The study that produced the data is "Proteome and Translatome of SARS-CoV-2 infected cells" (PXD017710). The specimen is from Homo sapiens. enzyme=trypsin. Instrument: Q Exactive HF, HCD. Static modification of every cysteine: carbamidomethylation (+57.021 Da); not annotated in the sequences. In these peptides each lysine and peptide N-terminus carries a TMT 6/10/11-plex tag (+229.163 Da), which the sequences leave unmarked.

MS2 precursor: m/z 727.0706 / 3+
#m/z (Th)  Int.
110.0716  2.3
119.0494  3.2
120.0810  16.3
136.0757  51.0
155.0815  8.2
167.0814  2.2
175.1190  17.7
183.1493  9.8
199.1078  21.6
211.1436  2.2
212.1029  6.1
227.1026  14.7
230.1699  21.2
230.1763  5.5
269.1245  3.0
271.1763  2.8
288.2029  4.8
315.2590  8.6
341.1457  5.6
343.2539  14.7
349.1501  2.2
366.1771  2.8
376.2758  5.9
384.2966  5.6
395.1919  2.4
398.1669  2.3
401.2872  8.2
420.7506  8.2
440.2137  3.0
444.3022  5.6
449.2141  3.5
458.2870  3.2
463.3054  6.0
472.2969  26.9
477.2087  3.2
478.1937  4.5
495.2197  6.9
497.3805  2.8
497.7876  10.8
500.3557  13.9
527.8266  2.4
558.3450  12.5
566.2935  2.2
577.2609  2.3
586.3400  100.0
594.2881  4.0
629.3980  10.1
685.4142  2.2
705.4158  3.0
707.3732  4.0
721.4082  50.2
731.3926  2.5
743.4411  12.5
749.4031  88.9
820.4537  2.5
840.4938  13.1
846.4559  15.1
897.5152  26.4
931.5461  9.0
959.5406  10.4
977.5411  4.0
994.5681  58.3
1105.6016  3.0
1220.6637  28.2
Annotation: 586.3400 = b3, 749.4031 = b4, 994.5681 = y9, 136.0757 = Y immonium, 721.4082 = a4, 1220.6637 = y11, 472.2969 = b2, 897.5152 = y8, 199.1078 = internal PE-CO, 230.1699 = cleaved tag, 175.1190 = y1, 846.4559 = b5, 227.1026 = internal PE, 343.2539 = b1, 500.3557 = y4, 840.4938 = y7, 558.3450 = a3, 743.4411 = y6, 497.7876 = y9^2+, 959.5406 = b6, 629.3980 = y5, 183.1493 = internal PI-CO, 931.5461 = a6, 315.2590 = a1, 155.0815 = internal PG, 401.2872 = y3, 420.7506 = y7^2+, 495.2197 = internal PGPNE, 212.1029 = internal PN, 341.1457 = internal PNE, 444.3022 = a2, 288.2029 = y2, 594.2881 = internal PGPNEV, 977.5411 = y9-NH3, 269.1245 = internal GPN, 440.2137 = internal PNEV, 1105.6016 = y10-H2O, 271.1763 = y2-NH3, 366.1771 = internal PGPN, 731.3926 = b4-H2O, 398.1669 = internal GPNE, 211.1436 = internal PI
Peptide call: LENYPIPEPGPNEVLLR
ID confidence: confident, 99%
Mods: only the fixed ones
Elemental formula: C97[13C]4H160N23[15N]O29
Theoretical neutral mass: 2178.1888 Da
Matched intensity: 89%
Backbone bonds with an ion: 15 of 16
Source protein: Sorbitol dehydrogenase (SORD, Q00796)
Location: 22-38
Protein's organism: Homo sapiens
Stretches of unproven order: P7-E8